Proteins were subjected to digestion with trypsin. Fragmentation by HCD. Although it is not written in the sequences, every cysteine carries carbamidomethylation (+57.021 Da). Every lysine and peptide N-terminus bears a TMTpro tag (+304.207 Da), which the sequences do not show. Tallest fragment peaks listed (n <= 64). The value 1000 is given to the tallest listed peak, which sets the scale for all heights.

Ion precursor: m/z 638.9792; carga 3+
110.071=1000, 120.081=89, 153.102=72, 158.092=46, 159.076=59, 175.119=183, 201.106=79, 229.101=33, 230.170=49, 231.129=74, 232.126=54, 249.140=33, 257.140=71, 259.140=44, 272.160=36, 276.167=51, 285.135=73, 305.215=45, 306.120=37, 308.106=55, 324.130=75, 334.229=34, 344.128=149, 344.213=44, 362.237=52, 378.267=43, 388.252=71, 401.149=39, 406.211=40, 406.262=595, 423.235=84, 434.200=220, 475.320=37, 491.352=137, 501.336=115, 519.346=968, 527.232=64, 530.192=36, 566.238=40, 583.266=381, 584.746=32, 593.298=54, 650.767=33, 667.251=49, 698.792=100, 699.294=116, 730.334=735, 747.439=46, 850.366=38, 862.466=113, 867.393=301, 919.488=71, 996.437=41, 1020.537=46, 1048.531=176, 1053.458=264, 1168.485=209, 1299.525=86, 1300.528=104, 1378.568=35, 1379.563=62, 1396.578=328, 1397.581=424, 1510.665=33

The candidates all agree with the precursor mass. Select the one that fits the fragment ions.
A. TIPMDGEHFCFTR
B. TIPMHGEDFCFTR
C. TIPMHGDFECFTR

(A)
In terms of matched b and y ions, the counts are 22 for A, 14 for B and 12 for C.

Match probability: 0.99
Explained peaks: H immonium = 110.07 | F immonium = 120.08 | y1-17 = 158.09 | y1 = 175.12 | internal PM-28 = 201.11 | internal PM = 229.10 | internal HF-28 = 257.14 | y2-17 = 259.14 | y2 = 276.17 | internal HF = 285.14 | cleaved tag = 305.22 | internal GEH-18 = 306.12 | internal FC = 308.11 | internal GEH = 324.13 | internal PMD = 344.13 | a1 = 378.27 | internal PMDG = 401.15 | y3-17 = 406.21 | b1 = 406.26 | y3 = 423.24 | y6^2+ = 434.20 | a2 = 491.35 | b2-18 = 501.34 | b2 = 519.35 | y8^2+ = 527.23 | internal PMDGE = 530.19 | y4-17 = 566.24 | y4 = 583.27 | y9^2+ = 584.75 | b8^2+ = 593.30 | internal PMDGEH = 667.25 | y11^2+ = 698.79 | y11^2+ isotope = 699.29 | y5 = 730.33 | b4 = 747.44 | y6-17 = 850.37 | b5 = 862.47 | y6 = 867.39 | b6 = 919.49 | y7 = 996.44 | a7 = 1020.54 | b7 = 1048.53 | y8 = 1053.46 | y9 = 1168.49 | y10 = 1299.53 | y10 isotope = 1300.53 | y11-18 = 1378.57 | y11-17 = 1379.56 | y11 = 1396.58 | y11 isotope = 1397.58